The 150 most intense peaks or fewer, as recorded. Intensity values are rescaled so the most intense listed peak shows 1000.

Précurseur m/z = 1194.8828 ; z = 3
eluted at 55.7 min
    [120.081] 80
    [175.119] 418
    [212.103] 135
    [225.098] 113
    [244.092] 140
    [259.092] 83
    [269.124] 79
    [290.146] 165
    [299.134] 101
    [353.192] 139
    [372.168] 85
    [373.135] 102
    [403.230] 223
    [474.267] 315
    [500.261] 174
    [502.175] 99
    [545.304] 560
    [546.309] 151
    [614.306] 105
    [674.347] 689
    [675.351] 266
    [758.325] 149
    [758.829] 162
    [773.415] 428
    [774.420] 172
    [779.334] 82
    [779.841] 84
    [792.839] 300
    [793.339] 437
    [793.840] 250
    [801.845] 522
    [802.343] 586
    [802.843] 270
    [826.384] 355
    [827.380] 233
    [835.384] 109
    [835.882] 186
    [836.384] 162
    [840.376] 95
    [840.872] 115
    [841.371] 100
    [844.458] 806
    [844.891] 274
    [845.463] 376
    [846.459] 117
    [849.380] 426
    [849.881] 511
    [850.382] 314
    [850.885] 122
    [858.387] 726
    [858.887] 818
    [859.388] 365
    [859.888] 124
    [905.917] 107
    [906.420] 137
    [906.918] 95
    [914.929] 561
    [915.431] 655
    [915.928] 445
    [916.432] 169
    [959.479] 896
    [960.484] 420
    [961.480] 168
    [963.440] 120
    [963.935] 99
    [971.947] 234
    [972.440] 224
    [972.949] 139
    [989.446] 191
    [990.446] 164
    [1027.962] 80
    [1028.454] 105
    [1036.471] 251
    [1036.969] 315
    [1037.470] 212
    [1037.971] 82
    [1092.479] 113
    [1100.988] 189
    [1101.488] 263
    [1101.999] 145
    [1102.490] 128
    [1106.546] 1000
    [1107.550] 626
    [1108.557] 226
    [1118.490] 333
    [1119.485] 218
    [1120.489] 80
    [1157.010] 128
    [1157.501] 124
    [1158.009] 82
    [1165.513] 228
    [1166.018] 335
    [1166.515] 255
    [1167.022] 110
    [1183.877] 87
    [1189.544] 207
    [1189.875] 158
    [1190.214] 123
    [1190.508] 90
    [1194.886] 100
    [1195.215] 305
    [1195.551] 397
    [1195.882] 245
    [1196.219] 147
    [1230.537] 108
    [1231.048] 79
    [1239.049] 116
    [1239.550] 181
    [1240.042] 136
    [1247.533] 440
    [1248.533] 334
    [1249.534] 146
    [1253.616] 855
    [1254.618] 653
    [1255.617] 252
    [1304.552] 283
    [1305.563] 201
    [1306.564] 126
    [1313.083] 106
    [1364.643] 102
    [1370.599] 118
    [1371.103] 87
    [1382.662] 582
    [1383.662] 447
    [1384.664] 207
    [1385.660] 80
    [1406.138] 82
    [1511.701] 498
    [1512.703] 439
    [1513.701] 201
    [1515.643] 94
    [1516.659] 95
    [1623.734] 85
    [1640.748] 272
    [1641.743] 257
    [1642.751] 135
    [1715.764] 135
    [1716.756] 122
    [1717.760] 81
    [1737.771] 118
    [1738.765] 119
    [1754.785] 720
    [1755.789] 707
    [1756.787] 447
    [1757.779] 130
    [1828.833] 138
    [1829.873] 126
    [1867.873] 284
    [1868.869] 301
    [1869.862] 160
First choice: KSHFGGPDYEEGPNSLINEEEFFDAVEAALDR
Match confidence: 99%
Runners-up: none
Calculated monoisotopic mass: 3581.6223 Da; Backbone bonds with an ion: 26 of 31; Precursor neutral mass: 3581.627 Da; Residues whose order the peaks leave open: K1-H3, P7-D8, P13-N14
Identified fragments: 1106.546 y10+, 959.479 y9+, 1253.616 y11+, 858.887 b16++ isotope, 844.458 y8+, 858.387 b16++, 1754.785 y15+, 1755.789 y15+ isotope, 674.347 y6+, 915.431 b17++ isotope, 1254.618 y11+ isotope, 1107.550 y10+ isotope, 802.343 b15++ isotope, 1382.662 y12+, 914.929 b17++, 545.304 y5+, 801.845 b15++, 849.881 b16-NH3++, 1511.701 y13+, 1383.662 y12+ isotope, 1756.787 y15+ 2nd isotope, 915.928 b17++ 2nd isotope, 1247.533 b11+, 1512.703 y13+ isotope, 793.339 b15-NH3++, 773.415 y7+, 849.380 b16-H2O++, 960.484 y9+ isotope, 175.119 y1+, 1195.551 prec+++ 2nd isotope, 845.463 y8+ isotope, 859.388 b16++ 2nd isotope, 826.384 b8+, 1166.018 b21++ isotope, 1248.533 b11+ isotope, 1118.490 b10+, 1036.969 b19++ isotope, 474.267 y4+, 850.382 b16-NH3++ isotope, 1195.215 prec+++ isotope, 1868.869 y16+ isotope, 792.839 b15-H2O++, 1867.873 y16+, 1304.552 b12+, 1640.748 y14+, 802.843 b15++ 2nd isotope, 675.351 y6+ isotope, 1101.488 b20++ isotope, 1641.743 y14+ isotope, 1166.515 b21++ 2nd isotope, 1255.617 y11+ 2nd isotope, 1036.471 b19++, 793.840 b15-NH3++ isotope, 1195.882 prec+++ 3rd isotope, 971.947 b18++, 827.380 b8+ isotope, 1165.513 b21++, 1108.557 y10+ 2nd isotope, 972.440 b18++ isotope, 403.230 y3+, 1119.485 b10+ isotope, 1037.470 b19++ 2nd isotope, 1384.664 y12+ 2nd isotope, 1513.701 y13+ 2nd isotope, 1305.563 b12+ isotope, 989.446 b9+, 1100.988 b20++, 1239.550 b22++ isotope, 500.261 b4+, 774.420 y7+ isotope, 916.432 b17++ 3rd isotope, 961.480 y9+ 2nd isotope, 290.146 y2+, 990.446 b9+ isotope, 758.829 b14++ isotope, 1869.862 y16+ 2nd isotope, 546.309 y5+ isotope, 758.325 b14++, 1249.534 b11+ 2nd isotope, 1101.999 b20++ 2nd isotope, 244.092 int. NE, 972.949 b18++ 2nd isotope, 353.192 b3+, 906.420 b17-NH3++, 1240.042 b22++ 2nd isotope, 212.103 int. PN, 1642.751 y14+ 2nd isotope, 1715.764 b16+, 1757.779 y15+ 3rd isotope, 1157.010 b21-NH3++, 1306.564 b12+ 2nd isotope, 1157.501 b21-NH3++ isotope, 859.888 b16++ 3rd isotope, 850.885 b16-NH3++ 2nd isotope, 1716.756 b16+ isotope, 963.440 b18-NH3++, 1738.765 y15-NH3+ isotope, 1737.771 y15-NH3+, 846.459 y8+ 2nd isotope, 1239.049 b22++, 225.098 int. SH, 1092.479 b20-NH3++, 1167.022 b21++ 3rd isotope, 1230.537 b22-NH3++, 905.917 b17-H2O++, 614.306 b6+, 373.135 int. NEE, 1364.643 y12-H2O+, 299.134 int. PNS, 1194.886 prec+++, 963.935 b18-NH3++ isotope, 502.175 int. NEEE, 1516.659 b14+ isotope, 906.918 b17-NH3++ isotope, 1515.643 b14+, 372.168 int. SHF, 259.092 int. EE, 1037.971 b19++ 3rd isotope, 1158.009 b21-NH3++ 2nd isotope, 1717.760 b16+ 2nd isotope, 1385.660 y12+ 3rd isotope, 1120.489 b10+ 2nd isotope, 120.081 F immonium, 1027.962 b19-NH3++, 1231.048 b22-NH3++ isotope, 269.124 int. GPN

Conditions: The origin of the sample is Homo sapiens. Protease for the digest: trypsin. Peptides were fragmented with HCD.